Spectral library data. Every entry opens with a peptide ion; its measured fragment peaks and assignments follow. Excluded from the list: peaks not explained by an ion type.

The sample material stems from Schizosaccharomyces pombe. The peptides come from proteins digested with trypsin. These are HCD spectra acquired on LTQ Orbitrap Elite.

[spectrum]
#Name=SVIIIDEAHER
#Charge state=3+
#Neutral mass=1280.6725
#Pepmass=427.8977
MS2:
(159.112,100) = a2+
(175.119,3) = y1+
(187.107,31) = b2+
(199.180,56) = int II-CO
(201.122,1) = int ID-CO
(227.175,30) = int II
(229.119,4) = int ID
(256.633,2) = y4++
(300.191,6) = b3+
(304.160,4) = y2+
(312.149,2) = y5-H2O++
(321.154,2) = y5++
(342.203,2) = int IID
(365.861,6) = y9+++
(378.666,9) = y6++
(426.207,2) = y7-H2O++
(435.208,51) = y7++
(441.222,6) = y3+
(491.751,37) = y8++
(512.256,8) = y4+
(548.292,34) = y9++
(641.301,12) = y5+
(739.301,1) = y6-NH3+
(756.325,51) = y6+
(869.410,61) = y7+
(982.501,6) = y8+
Confidence: very high, 99%